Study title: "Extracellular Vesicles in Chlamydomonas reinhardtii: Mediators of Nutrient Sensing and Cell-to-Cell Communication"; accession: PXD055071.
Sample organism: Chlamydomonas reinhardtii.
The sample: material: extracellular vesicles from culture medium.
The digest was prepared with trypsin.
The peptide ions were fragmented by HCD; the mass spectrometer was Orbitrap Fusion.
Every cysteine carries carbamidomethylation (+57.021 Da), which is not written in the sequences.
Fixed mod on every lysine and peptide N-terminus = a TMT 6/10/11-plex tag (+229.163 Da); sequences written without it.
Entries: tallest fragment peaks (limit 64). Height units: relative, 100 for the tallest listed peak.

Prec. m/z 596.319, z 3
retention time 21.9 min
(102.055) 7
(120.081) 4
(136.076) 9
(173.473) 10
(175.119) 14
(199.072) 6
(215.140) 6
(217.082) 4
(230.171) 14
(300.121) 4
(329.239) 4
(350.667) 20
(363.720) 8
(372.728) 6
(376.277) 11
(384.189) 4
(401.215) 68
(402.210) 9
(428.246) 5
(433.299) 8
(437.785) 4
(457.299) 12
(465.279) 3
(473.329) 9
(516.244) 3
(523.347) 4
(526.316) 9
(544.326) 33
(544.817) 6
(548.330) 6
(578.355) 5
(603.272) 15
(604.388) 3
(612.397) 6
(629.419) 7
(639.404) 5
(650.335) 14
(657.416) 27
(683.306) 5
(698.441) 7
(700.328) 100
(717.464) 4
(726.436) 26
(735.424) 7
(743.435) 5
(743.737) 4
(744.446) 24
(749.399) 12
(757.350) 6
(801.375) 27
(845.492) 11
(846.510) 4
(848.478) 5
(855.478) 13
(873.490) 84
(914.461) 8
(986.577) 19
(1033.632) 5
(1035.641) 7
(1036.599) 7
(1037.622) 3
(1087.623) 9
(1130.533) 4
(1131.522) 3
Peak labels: y1 = 175.119 | y3 = 401.215 | y4 = 516.244 | y5 = 603.272 | y6 = 700.328 | y6++ = 350.667 | y7 = 801.375 | y8 = 914.461 | y10 = 1130.533 | b1 = 329.239 | b2 = 457.299 | b3 = 544.326 | b4 = 657.416 | b5 = 744.446 | b6 = 873.490 | b7 = 986.577 | b8 = 1087.623 | y3-NH3 = 384.189 | y6-NH3 = 683.306 | b3-H2O = 526.316 | b4-H2O = 639.404 | b5-H2O = 726.436 | b6-H2O = 855.478 | a4 = 629.419 | a6 = 845.492 | int SE-H2O = 199.072 | int LT = 215.140 | int SE = 217.082 | int PSD = 300.121 | imm. E = 102.055 | intact tag = 230.171
Peptide matches:
#1 VQSLSELTPSDPER | 0.99
Mods: only the fixed ones
Elemental formula: C73[13C]4H128N19[15N]O28
Theoretical neutral mass: 1785.9311 Da
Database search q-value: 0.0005
From protein: K Homology domain-containing protein (CHLRE_16g672750v5, A8J3F8)
Neutral mass: 1785.935 Da
Residues the ladder does not order: P12-E13